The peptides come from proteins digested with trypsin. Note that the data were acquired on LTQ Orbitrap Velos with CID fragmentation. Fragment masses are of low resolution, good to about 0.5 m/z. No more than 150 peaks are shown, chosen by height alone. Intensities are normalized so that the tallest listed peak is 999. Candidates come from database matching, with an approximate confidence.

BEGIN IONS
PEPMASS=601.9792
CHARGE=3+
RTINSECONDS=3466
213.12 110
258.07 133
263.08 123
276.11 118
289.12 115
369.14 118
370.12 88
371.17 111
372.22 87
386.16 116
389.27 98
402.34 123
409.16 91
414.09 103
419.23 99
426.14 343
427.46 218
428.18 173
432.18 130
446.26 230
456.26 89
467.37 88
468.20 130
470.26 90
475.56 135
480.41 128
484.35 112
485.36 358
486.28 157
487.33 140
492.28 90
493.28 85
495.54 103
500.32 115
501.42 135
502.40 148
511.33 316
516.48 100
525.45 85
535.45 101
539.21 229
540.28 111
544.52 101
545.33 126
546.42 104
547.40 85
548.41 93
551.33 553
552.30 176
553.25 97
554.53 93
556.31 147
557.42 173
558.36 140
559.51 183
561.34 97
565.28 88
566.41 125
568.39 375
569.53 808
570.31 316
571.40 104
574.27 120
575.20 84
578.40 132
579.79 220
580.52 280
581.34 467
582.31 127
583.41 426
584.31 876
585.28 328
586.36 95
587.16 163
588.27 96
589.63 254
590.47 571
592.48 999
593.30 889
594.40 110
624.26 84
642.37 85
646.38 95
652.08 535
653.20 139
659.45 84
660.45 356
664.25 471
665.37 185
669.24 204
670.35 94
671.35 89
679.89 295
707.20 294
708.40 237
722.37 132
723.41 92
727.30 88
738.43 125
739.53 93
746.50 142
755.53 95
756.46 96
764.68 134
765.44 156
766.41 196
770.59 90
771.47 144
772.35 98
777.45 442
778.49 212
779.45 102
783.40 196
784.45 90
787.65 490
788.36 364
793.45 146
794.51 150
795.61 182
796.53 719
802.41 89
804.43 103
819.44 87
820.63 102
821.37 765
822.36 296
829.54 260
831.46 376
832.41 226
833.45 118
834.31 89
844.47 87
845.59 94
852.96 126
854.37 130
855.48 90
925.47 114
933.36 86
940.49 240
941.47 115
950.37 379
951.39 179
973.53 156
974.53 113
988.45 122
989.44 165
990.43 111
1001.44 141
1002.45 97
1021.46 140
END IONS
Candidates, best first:
  VLNSAIANAENNFGLEK | 99%
Molecular formula: C78H126N22O27; Error: -0.3 ppm; Cleavages seen: 12 of 16; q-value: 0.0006; Stretches of unproven order: N3-A5, I6-A7, N12-F13
Annotated peaks:
276.11,y2
389.27,y3
446.26,y4
707.20,y6
821.37,y7
950.37,y8
1021.46,y9
511.33,y9++
568.39,y10++
660.45,y12++
796.53,y15++
852.96,y16++
213.12,b2
485.36,b5
783.40,b8
854.37,b9
829.54,b16++
486.28,b5 M+1
784.45,b8 M+1
822.36,y7 M+1
855.48,b9 M+1
951.39,y8 M+1